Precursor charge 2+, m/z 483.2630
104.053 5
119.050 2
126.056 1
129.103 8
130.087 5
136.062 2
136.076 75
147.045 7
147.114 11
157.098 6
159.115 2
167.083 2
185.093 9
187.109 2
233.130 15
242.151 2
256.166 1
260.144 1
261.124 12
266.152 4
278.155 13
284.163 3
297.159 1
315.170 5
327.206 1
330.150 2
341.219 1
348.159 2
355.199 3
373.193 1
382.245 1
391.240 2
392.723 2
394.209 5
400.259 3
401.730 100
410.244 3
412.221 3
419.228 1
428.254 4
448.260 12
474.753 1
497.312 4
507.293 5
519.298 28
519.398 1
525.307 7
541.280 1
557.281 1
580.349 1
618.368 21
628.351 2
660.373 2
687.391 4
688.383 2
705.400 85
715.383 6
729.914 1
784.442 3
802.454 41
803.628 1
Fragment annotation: 147.114 (y1 +K), 278.155 (y2 +M), 391.240 (y3 +I), 448.260 (y4 +G), 519.298 (y5 +A), 618.368 (y6 +V), 705.400 (y7 +S), 802.454 (y8 +P), 401.730 (y8++), 261.124 (b2 +YP), 348.159 (b3 +S), 129.103 (y1-H2O), 130.087 (y1-NH3), 260.144 (y2-H2O), 687.391 (y7-H2O), 784.442 (y8-H2O), 392.723 (y8-H2O++), 330.150 (b3-H2O), 233.130 (a2), 474.753 (p-NH3++), 157.098 (internal-PS-CO), 159.115 (internal-SV-CO), 167.083 (internal-PS-H2O), 185.093 (internal-PS), 187.109 (internal-SV), 242.151 (internal-AGI), 266.152 (internal-PSV-H2O), 284.163 (internal-PSV), 315.170 (internal-SVAG), 341.219 (internal-VAGI), 355.199 (internal-PSVA), 373.193 (internal-AGIM), 412.221 (internal-PSVAG), 525.307 (internal-PSVAGI), 104.053 (imm. M), 136.076 (imm. Y)
Hits:
* YPSVAGIMK - 99%
Modified residues: none
Calculated mass: 964.5052 Da
Matched intensity: 89%
Backbone bonds with an ion: 8 of 8
From protein: Electron transfer flavoprotein subunit beta (DEACI_0459, A0A8S0X370)
Organism: Acididesulfobacillus acetoxydans
Residues the ladder does not order: none

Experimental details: The sample analysed here came from Acididesulfobacillus acetoxydans. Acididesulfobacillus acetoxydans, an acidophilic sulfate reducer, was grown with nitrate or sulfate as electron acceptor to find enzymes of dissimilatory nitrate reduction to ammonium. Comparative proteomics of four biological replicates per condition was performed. Sample details: strain: DSM 29876; material: cells; medium: anoxic basal medium with glycerol and yeast extract; time: mid-exponential phase; treatment: sulfate as electron acceptor (20 mM sulfate). Cleaved with trypsin. MS2 spectra: HCD, acquired on Orbitrap Exploris 480.